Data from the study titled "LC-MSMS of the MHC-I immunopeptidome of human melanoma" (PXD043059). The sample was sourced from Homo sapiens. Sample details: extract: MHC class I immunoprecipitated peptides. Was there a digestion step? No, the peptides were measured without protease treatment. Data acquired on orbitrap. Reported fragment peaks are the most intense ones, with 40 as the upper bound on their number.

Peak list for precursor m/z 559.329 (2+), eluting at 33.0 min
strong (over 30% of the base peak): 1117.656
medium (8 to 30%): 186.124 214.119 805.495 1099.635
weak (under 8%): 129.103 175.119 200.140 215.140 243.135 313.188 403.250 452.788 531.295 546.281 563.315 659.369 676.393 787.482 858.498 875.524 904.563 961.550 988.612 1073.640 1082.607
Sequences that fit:
1) ELAKIMRTR: 90%
Modified residues: none
Formula: C47H88N16O13S
Calculated monoisotopic mass: 1116.6437 Da
Matched intensity: 61%
Bond coverage: 5 of 8
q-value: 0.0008
Measured neutral mass: 1116.643 Da
Stretches of unproven order: A3-K4, M6-T8
Fragment annotation: 175.119 (y1); 563.315 (y4); 676.393 (y5); 875.524 (y7); 988.612 (y8); 243.135 (b2); 546.281 (y4-NH3); 659.369 (y5-NH3); 858.498 (y7-NH3); 215.140 (a2); 1117.656 (precursor)